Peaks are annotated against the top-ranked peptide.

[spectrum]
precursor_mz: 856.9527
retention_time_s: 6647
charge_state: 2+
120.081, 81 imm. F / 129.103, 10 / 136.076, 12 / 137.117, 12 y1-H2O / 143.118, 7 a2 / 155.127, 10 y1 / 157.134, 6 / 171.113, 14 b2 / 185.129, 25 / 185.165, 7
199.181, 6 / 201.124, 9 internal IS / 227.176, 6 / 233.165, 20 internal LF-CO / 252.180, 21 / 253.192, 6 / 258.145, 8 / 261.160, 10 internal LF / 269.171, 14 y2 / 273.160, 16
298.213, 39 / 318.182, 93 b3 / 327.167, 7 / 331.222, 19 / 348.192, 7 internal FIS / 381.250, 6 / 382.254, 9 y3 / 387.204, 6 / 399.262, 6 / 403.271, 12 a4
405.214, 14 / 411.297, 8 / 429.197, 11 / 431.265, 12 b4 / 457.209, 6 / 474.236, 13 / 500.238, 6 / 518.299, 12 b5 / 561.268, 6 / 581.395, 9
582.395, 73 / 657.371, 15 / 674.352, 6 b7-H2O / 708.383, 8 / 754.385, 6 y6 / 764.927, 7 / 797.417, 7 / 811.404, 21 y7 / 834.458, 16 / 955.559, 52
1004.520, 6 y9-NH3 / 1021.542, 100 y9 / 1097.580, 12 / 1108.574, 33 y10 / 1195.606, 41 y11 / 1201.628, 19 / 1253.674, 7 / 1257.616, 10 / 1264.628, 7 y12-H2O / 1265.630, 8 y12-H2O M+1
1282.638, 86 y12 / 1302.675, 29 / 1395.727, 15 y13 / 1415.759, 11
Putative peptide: GLFISSSPLGNEELNK[Label:13C(6)15N(2)]
Probability: 99%
Calculated mass: 1711.8872 Da | Mass error: +2.1 ppm | Matched intensity: 54% | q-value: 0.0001 | Source protein: Rab proteins geranylgeranyltransferase component A (Rep, Q9V8W3) | Position in protein: 328-343 | Precursor neutral mass: 1711.891 Da

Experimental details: The specimen is from Drosophila melanogaster. Sample details: strain: S2R+; material: cells; silac mix: Hakai knockdown (heavy) vs lacZ control knockdown (light), forward. Protein cleavage by trypsin. Fragment spectra were generated by HCD and measured on Q Exactive Plus.